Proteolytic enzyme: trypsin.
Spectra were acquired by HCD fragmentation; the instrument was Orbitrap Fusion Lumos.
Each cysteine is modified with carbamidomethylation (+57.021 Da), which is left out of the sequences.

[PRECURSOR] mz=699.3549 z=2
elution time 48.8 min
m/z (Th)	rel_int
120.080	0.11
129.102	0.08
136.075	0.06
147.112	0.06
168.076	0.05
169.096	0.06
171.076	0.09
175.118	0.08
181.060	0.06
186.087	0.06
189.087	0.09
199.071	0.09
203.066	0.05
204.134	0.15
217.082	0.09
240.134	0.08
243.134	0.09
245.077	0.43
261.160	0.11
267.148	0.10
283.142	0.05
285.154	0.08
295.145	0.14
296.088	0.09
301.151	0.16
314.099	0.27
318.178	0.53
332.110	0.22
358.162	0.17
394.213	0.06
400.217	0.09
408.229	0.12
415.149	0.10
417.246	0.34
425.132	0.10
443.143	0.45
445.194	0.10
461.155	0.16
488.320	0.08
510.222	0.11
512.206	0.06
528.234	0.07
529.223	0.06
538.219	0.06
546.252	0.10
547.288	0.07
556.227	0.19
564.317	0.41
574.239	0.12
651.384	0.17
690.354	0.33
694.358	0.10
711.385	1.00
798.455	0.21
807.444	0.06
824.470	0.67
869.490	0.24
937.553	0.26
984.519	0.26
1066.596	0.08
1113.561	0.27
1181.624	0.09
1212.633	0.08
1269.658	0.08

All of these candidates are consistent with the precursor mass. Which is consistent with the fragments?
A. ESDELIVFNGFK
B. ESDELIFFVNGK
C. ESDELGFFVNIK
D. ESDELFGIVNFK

B
Matches among the b and y ions: 10 for A, 14 for B, 9 for C and 10 for D.

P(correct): 90%
Labelled peaks: y1 = 147.11, y2 = 204.13, y3 = 318.18, y4 = 417.25, y5 = 564.32, y6 = 711.39, y7 = 824.47, y8 = 937.55, y9 = 1066.60, y10 = 1181.62, b2 = 217.08, b3 = 332.11, b4 = 461.16, b5 = 574.24, y1-H2O = 129.10, y3-NH3 = 301.15, y4-NH3 = 400.22, y5-NH3 = 547.29, y6-NH3 = 694.36, y7-NH3 = 807.44, b2-H2O = 199.07, b3-H2O = 314.10, b4-H2O = 443.14, b5-H2O = 556.23, a2 = 189.09, p-H2O++ = 690.35, internal-SD = 203.07, internal-EL = 243.13, internal-DE = 245.08, internal-IF = 261.16, internal-FF-CO = 267.15, internal-FF = 295.15, internal-DEL = 358.16, internal-FFV = 394.21, internal-IFF = 408.23, internal-SDEL = 445.19, imm F = 120.08